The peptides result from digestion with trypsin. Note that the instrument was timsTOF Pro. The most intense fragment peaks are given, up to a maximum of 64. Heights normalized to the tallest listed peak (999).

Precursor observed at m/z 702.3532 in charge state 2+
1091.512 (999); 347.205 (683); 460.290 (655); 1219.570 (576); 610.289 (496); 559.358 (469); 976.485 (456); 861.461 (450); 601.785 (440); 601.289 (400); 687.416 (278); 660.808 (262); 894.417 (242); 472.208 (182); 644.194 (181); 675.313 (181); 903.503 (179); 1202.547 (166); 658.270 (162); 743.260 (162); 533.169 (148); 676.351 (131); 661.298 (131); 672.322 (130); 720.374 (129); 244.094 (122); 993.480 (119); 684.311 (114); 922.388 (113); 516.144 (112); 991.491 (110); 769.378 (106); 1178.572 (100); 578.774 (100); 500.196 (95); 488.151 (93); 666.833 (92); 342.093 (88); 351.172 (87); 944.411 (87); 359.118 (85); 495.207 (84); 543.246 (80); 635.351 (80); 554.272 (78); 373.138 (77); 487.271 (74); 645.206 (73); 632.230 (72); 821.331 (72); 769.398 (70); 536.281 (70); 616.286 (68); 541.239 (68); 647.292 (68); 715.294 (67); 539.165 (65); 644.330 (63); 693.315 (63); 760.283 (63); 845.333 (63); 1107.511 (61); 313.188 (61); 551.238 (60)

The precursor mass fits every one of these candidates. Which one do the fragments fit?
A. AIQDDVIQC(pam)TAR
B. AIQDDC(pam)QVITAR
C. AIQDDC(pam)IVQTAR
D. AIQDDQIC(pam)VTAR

Best fit: B
Counting the matched b and y ions gives 9 for A, 14 for B, 10 for C and 9 for D.

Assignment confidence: 0.99
Marked peaks:
| m/z | ion |
|---|---|
| 1091.512 | y9 |
| 347.205 | y3 |
| 460.290 | y4 |
| 1219.570 | y10 |
| 610.289 | y10^2 |
| 559.358 | y5 |
| 976.485 | y8 |
| 861.461 | y7 |
| 601.785 | y10-NH3^2 |
| 601.289 | y10-H2O^2 |
| 687.416 | y6 |
| 1202.547 | y10-NH3 |
| 533.169 | int. QDDC(pam) |
| 244.094 | int. QD |
| 666.833 | y11^2 |
| 944.411 | b8 |
| 359.118 | int. QDD |
| 543.246 | b5 |
| 845.333 | b7 |
| 313.188 | b3 |